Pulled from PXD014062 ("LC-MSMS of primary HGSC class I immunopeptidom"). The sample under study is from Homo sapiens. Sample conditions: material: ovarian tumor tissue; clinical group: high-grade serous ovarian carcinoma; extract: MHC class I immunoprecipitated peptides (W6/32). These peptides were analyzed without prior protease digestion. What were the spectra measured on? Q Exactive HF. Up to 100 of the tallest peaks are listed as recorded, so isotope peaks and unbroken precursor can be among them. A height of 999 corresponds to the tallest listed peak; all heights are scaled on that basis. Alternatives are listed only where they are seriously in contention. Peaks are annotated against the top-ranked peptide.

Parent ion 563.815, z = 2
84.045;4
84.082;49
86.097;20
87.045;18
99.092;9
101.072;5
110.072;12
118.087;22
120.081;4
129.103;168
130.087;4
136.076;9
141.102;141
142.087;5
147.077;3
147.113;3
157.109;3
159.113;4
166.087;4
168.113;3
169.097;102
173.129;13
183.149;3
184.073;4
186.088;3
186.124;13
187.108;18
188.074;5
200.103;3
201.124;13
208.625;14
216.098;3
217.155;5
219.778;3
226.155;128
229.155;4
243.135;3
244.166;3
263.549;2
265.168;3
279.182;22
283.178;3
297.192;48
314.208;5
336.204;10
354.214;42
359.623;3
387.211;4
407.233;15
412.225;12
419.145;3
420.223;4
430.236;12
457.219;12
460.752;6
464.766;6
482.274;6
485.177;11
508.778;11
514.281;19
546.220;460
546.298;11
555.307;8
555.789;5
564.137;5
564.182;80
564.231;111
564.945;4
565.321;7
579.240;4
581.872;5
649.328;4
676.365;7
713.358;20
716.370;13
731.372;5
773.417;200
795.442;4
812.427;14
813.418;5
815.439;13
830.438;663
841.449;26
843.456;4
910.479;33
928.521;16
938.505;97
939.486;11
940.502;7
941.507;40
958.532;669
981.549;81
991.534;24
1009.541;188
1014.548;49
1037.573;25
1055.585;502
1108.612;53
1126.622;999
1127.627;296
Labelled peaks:
- y1, 118.09
- y2, 217.16
- y6, 676.37
- y7, 773.42
- y7²⁺, 387.21
- y8, 830.44
- y9, 958.53
- y10, 1055.59
- b2, 169.10
- b3, 297.19
- b4, 354.21
- b8²⁺, 412.23
- b9, 910.48
- b10, 1009.54
- y8-H2O, 812.43
- y8-NH3, 813.42
- y9-NH3, 941.51
- y10-H2O, 1037.57
- b3-H2O, 279.18
- b4-H2O, 336.20
- b10-H2O, 991.53
- a2, 141.10
- a10, 981.55
- precursor-NH3²⁺, 555.31
- precursor, 1126.62
- internal SV-CO, 159.11
- internal KG, 186.12
- internal SV, 187.11
- internal PK, 226.16
- internal PKG, 283.18
- imm(E-H2O), 84.05
- imm(K-NH3), 84.08
- precursor M+1, 1127.63
Potential peptides:
1. APKGPSRESVV - 99%
PTMs: none
Elemental formula: C48H83N15O16
Calculated monoisotopic mass: 1125.6142 Da
Matched intensity: 75%
Order not shown by the fragments: S6-E8